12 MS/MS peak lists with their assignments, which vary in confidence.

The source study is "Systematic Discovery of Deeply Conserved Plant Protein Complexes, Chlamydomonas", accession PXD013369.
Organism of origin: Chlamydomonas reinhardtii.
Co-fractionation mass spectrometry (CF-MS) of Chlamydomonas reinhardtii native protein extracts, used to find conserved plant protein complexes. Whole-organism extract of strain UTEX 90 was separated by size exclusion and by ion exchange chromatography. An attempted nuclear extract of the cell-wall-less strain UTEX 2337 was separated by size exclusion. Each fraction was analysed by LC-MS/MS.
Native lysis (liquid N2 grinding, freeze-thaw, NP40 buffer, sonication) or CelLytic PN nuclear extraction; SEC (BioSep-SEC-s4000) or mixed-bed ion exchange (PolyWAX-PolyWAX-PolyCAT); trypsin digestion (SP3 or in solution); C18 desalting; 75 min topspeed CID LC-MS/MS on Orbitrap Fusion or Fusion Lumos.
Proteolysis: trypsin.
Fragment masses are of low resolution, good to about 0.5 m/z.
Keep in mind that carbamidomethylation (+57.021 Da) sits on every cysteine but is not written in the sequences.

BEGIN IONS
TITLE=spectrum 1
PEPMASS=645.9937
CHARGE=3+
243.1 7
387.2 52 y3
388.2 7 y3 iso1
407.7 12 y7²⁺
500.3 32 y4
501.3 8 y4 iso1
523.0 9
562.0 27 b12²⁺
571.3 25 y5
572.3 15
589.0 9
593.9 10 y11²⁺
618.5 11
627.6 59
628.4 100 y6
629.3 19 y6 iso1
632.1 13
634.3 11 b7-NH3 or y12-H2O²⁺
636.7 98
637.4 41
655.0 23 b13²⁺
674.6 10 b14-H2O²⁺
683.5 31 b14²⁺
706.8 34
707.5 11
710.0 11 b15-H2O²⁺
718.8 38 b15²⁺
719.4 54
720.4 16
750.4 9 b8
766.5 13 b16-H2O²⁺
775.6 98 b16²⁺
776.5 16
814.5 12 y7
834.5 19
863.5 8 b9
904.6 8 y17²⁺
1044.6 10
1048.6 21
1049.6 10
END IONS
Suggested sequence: GAN[Deamidated]GRPPVIGDSWGALPDR
Estimated confidence: 85%
Could also be: GANGR[Deamidated]PPVIGDSWGALPDR (prob. 5%)
The site of the modification is ambiguous.

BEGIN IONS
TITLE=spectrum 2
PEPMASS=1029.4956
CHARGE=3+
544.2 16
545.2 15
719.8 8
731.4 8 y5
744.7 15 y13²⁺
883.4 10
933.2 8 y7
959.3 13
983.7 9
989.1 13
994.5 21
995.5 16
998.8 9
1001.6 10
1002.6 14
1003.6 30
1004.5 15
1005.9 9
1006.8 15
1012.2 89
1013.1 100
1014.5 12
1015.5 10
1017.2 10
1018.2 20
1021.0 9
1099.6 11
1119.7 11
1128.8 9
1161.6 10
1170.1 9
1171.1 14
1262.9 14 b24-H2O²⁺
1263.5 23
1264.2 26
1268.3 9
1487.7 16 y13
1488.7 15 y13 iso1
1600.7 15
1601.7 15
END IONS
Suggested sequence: CPGFLTYGTTPIAGYPTGIDATTWPN[Deamidated]WK
Estimated confidence: 80%

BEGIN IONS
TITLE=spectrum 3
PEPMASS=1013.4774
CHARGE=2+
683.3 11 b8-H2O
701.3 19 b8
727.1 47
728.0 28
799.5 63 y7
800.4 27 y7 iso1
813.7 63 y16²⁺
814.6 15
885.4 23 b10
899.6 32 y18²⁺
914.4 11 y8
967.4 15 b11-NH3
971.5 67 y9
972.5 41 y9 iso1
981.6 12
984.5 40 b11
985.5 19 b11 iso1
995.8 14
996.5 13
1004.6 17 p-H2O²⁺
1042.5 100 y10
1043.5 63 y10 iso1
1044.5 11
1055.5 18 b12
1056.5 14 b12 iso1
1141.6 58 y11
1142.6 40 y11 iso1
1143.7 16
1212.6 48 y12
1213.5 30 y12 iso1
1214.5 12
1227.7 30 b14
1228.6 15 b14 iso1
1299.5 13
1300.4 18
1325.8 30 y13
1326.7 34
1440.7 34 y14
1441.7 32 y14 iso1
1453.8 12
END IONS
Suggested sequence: GGNGN[Deamidated]GKDLAVAGDSSTVSYR
Estimated confidence: 80%
Could also be: GGN[Deamidated]GNGKDLAVAGDSSTVSYR (prob. 15%)
The site of the modification is ambiguous.

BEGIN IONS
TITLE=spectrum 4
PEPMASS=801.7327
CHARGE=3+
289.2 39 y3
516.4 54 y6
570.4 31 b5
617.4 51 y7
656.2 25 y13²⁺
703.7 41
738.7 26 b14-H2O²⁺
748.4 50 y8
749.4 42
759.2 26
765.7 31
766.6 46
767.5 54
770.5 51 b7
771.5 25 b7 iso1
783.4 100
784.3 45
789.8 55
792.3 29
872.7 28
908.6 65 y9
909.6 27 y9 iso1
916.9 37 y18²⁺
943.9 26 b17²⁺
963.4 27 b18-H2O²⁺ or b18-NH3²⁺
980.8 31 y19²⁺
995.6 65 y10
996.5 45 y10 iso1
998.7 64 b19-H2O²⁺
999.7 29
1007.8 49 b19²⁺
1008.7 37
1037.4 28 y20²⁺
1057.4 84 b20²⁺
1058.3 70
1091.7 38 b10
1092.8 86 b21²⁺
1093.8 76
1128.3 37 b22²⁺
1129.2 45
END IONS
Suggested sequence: NTLLQSLTGYSDLSCMTGAVAAK with an M+2 precursor
Estimated confidence: 99%

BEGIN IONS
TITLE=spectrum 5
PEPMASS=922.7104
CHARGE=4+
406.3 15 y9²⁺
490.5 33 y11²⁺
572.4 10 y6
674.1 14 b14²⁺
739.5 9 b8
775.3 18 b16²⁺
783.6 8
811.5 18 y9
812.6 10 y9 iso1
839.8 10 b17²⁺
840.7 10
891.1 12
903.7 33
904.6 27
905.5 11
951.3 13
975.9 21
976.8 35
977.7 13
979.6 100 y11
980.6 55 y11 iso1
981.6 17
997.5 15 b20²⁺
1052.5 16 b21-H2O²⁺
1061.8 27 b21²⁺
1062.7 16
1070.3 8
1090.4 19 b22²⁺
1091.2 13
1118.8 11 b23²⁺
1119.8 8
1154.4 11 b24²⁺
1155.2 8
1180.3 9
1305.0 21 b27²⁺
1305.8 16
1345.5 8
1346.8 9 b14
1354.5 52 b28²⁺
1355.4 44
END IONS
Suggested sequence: ATLIAGLVAQHEAAMAEEGEEGGATEAVPAPAAPAASAR with an M+2 precursor
Estimated confidence: 80%
Could also be: ATLIAGLVAQ[Deamidated]HEAAMAEEGEEGGATEAVPAPAAPAASAR with an M+1 precursor (prob. 10%)
The 1 Da shift has two readings: isotope or deamidation.

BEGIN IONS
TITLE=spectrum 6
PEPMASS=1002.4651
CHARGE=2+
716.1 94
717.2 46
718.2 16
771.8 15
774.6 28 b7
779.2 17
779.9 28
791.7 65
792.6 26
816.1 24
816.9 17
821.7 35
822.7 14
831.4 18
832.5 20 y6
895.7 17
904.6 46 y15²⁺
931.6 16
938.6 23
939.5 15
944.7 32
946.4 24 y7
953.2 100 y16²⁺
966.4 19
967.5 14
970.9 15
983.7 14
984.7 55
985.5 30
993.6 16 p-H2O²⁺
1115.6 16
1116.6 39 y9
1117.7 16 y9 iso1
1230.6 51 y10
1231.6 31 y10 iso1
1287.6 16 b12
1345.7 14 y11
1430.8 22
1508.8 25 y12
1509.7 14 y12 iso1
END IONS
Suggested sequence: VPGIEYDNGLNN[Deamidated]NYHQR
Estimated confidence: 80%
Could also be: VPGIEYDN[Deamidated]GLNNNYHQR (prob. 5%); VPGIEYDNGLN[Deamidated]NNYHQR (prob. 5%)
The site of the modification is ambiguous.

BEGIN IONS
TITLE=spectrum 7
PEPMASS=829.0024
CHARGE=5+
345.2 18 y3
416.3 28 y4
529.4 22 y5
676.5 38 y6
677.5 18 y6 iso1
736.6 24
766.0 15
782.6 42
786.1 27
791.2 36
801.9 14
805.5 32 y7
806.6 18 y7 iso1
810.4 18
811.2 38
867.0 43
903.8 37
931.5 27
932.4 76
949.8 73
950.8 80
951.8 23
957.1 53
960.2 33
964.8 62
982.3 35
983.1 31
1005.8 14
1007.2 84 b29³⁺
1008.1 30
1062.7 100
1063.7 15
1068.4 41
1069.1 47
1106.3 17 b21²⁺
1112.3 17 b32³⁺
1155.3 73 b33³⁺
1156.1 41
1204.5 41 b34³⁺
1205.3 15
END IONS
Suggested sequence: AVN[Deamidated]PATSDYAVITGVEIHNWAAHLEEGGDPSMEFIAPTK with an M+2 precursor
Estimated confidence: 25%
Could also be: AVNPATSDYAVITGVEIHN[Deamidated]WAAHLEEGGDPSMEFIAPTK with an M+2 precursor (prob. 25%); AVNPATSDYAVITGVEIHNWAAHLEEGGDPSMEFIAPTK with an M+3 precursor (prob. 10%)
The 1 Da shift has two readings: isotope or deamidation.

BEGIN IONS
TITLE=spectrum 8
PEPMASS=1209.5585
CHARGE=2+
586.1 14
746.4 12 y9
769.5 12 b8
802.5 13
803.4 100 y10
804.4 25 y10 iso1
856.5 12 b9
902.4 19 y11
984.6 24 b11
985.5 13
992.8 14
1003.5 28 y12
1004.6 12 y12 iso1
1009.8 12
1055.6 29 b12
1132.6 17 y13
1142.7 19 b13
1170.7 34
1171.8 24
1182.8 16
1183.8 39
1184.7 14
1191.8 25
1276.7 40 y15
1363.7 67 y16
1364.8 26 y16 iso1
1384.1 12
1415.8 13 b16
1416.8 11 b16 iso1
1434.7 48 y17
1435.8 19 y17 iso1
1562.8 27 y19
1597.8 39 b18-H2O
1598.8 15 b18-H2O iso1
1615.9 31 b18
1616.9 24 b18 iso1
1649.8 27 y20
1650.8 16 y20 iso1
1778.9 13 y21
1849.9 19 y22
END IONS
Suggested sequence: ALEALAAESGAASGSETVGGNGN[Deamidated]GGGGR
Estimated confidence: 50%
Could also be: ALEALAAESGAASGSETVGGN[Deamidated]GNGGGGR (prob. 35%)
The site of the modification is ambiguous.

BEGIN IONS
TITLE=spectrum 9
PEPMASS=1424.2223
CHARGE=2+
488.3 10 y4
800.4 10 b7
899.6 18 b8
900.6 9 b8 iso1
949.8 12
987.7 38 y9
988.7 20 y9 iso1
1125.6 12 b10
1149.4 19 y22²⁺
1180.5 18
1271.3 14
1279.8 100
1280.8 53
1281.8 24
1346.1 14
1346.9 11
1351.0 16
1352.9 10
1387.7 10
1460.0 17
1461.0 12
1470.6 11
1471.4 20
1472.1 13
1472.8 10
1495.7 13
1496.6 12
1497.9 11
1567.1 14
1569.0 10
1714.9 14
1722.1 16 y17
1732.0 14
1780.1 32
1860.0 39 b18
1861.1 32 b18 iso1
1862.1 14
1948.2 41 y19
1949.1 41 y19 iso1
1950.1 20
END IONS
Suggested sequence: FGVMDHIVPEPLGGAHSDPLAAFPMIK with an M+1 precursor
Estimated confidence: 90%

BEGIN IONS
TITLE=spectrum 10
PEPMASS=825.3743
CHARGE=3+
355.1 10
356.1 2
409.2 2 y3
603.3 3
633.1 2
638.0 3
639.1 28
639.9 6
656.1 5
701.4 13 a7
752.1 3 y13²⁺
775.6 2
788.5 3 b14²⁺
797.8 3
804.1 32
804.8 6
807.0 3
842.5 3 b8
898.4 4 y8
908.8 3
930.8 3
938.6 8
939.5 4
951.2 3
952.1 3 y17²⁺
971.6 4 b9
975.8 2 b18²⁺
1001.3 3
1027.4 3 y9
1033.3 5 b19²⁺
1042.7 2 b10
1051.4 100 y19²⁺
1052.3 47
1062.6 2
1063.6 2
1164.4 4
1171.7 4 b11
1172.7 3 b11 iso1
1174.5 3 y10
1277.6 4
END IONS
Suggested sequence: IRTAETGLEAEKM[Oxidation]EGGMEDMMK with an M+1 precursor
Estimated confidence: 98%

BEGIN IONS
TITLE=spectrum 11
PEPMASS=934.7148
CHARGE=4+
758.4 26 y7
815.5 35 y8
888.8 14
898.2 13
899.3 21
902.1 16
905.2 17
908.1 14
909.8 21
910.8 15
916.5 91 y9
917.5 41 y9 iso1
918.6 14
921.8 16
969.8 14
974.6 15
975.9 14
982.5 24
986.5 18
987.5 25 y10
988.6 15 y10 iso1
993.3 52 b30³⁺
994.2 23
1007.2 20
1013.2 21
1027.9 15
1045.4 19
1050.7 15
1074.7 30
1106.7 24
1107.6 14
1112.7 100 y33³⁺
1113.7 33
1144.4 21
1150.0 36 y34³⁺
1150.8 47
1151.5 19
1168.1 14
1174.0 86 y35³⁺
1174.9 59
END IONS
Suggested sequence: TNALNAILFEALAVALHHASATNNAM[Oxidation]AATGPDAANDR with an M+2 precursor
Estimated confidence: 80%

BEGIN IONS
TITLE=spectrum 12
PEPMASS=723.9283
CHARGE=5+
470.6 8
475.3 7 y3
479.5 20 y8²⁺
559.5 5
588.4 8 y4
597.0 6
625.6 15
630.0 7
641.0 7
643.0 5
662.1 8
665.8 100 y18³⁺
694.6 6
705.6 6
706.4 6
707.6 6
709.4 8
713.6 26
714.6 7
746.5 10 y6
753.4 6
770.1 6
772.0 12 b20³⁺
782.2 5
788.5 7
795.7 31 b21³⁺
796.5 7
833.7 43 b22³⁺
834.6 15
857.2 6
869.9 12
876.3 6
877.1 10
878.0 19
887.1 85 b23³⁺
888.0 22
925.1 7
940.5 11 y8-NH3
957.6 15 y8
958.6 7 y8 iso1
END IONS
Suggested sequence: RDPNWHPNGCNLCGQLGHQAANCPNGTINWR with an M+1 precursor
Estimated confidence: 80%